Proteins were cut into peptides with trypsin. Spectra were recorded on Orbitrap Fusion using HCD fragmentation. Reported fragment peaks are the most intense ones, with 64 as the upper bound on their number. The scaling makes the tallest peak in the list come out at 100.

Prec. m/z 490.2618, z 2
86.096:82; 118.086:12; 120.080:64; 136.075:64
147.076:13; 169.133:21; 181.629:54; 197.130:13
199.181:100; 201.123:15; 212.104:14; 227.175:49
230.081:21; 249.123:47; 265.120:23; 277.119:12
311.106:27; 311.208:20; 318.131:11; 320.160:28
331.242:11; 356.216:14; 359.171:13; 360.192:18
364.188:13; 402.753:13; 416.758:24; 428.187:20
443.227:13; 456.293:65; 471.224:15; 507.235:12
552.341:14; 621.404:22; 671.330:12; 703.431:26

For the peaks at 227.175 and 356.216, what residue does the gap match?
The separation is 129.041, consistent with glutamate (E) at residue mass 129.043.

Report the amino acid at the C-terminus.
V = valine.

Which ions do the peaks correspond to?
118.086 = y1 +V, 265.120 = y2 +M(+15.99), 428.187 = y3 +Y, 227.175 = b2 +LL, 356.216 = b3 +E, 552.341 = b5 +PV, 201.123 = y2-64, 364.188 = y3-64, 199.181 = a2, 360.192 = int(PVY), 86.096 = immonium L/I, 136.075 = immonium Y

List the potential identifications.
LLEPVYM(+15.99)V
Confidence: 99%